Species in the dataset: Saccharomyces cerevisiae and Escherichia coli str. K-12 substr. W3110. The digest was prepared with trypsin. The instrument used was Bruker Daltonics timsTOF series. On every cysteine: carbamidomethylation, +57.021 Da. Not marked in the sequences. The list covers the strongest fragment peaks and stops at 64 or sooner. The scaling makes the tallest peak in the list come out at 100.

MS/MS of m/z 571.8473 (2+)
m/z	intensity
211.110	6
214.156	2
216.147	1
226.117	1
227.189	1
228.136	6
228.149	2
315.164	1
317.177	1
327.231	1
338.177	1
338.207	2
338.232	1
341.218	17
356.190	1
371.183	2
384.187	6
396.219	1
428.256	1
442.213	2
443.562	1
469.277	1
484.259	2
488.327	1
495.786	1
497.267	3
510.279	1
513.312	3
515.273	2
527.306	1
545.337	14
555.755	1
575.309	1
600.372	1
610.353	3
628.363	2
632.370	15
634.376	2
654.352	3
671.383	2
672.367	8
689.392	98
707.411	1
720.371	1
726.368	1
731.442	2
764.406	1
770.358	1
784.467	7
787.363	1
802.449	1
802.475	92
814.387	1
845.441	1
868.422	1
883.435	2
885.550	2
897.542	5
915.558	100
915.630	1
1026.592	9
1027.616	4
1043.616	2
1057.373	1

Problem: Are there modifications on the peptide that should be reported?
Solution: No.

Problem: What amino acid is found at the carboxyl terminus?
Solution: R, that is, arginine.

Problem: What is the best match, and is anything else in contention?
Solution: VQLLGSGSILR
Confidence in the match: secure

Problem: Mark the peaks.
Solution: b2-NH3 211.110, b2 228.136, internal-LGSG 315.164, b3 341.218, y10-H2O++ 513.312, y5 545.337, y6 632.370, y7-H2O 671.383, y7-NH3 672.367, y7 689.392, y8-H2O 784.467, y8 802.475, y9-H2O 897.542, y9 915.558, y10-NH3 1026.592, y10 1043.616

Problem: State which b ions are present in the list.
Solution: b2 and b3.

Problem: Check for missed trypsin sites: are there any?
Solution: No site was missed.

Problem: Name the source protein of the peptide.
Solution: Pyruvate dehydrogenase E1 component (aceE, P0AFG9, Escherichia coli), residues 727 to 737.

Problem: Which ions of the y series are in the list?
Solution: y5, y6, y7, y8, y9 and y10.